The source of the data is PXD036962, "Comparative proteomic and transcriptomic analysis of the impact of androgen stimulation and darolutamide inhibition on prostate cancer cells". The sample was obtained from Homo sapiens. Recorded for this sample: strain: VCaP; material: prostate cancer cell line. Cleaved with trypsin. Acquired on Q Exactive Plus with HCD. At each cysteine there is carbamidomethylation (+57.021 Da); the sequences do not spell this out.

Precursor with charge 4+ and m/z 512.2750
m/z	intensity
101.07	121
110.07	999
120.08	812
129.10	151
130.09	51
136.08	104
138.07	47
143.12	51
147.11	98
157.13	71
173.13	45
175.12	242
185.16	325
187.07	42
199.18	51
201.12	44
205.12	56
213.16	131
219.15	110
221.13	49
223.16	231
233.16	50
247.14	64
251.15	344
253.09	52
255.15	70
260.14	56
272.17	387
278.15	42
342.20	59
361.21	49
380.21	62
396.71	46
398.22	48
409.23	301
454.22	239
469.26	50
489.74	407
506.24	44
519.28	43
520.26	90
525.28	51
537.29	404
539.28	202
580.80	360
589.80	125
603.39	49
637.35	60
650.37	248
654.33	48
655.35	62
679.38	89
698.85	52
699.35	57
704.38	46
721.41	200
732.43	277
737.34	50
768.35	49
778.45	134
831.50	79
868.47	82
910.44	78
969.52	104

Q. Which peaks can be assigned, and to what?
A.
mz,ion
175.12,y1 +R
272.17,y2 +P
409.23,y3 +H
205.12,y3²⁺
537.29,y4 +Q
650.37,y5 +L
721.41,y6 +A
361.21,y6²⁺
868.47,y7 +F
969.52,y8 +T
251.15,b2 +HL
398.22,b3 +F
469.26,b4 +A
396.71,b7²⁺ +SVH
454.22,b8²⁺ +D
489.74,b9²⁺ +A
539.28,b10²⁺ +V
589.80,b11²⁺ +T
698.85,b13²⁺ +FA
255.15,y2-NH3
519.28,y4-H2O
520.26,y4-NH3
704.38,y6-NH3
380.21,b3-H2O
637.35,b6-H2O
580.80,b11-H2O²⁺
654.33,b12-H2O²⁺
223.16,a2
173.13,int. VT-CO
187.07,int. DA
201.12,int. VT
253.09,int. HD
101.07,Imm-Q
110.07,Imm-H
120.08,Imm-F
699.35,b13²⁺ M+1

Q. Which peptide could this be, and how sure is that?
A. HLFASVHDAVTFALQHPR
Match probability: 0.99

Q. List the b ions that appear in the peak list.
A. b2, b3, b4, b7, b8, b9, b10, b11 and b13.

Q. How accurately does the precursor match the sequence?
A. The mass error is +5.5 ppm, as the calculated m/z is 512.2722.